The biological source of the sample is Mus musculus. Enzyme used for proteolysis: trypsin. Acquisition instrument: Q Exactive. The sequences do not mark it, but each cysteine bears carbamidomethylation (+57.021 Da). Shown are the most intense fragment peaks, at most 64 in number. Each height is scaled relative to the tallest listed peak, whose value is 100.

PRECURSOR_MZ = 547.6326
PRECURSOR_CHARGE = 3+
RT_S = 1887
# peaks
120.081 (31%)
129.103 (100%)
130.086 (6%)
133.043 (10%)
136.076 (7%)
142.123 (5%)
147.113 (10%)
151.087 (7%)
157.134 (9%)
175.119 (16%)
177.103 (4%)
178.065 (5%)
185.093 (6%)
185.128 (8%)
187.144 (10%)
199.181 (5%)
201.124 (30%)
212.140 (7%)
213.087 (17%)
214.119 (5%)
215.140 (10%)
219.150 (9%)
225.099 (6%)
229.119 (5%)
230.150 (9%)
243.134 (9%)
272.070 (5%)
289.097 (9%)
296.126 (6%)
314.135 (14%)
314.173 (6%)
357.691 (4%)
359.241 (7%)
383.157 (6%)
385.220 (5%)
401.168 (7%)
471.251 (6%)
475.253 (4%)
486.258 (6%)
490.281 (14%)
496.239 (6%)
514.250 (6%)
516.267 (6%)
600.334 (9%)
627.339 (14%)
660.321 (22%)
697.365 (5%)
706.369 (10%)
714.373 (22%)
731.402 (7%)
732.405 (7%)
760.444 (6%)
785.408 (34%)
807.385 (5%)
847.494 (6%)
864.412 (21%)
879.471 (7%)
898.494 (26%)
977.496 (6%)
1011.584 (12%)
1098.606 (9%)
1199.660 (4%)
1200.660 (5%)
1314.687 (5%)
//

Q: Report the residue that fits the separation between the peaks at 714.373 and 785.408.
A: The interval measures 71.035 and matches alanine (A), residue mass 71.037.

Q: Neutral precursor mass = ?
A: Computed: 1639.876 Da. Method: (m/z − 1.00728) × 3.

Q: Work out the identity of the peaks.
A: 175.119 -> y1 | 359.241 -> y3 | 490.281 -> y4 | 627.339 -> y5 | 314.173 -> y5++ | 714.373 -> y6 | 357.691 -> y6++ | 785.408 -> y7 | 898.494 -> y8 | 1011.584 -> y9 | 1098.606 -> y10 | 1199.660 -> y11 | 600.334 -> y11++ | 1314.687 -> y12 | 706.369 -> y13++ | 471.251 -> y13+++ | 230.150 -> b2 | 697.365 -> y13-H2O++ | 212.140 -> b2-H2O | 296.126 -> internal-TPD-H2O | 314.135 -> internal-TPD | 401.168 -> internal-PDTS | 514.250 -> internal-PDTSL | 1200.660 -> y11 isotope

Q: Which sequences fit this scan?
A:
- KTPDTSLLASHMLAR - near certain, 99%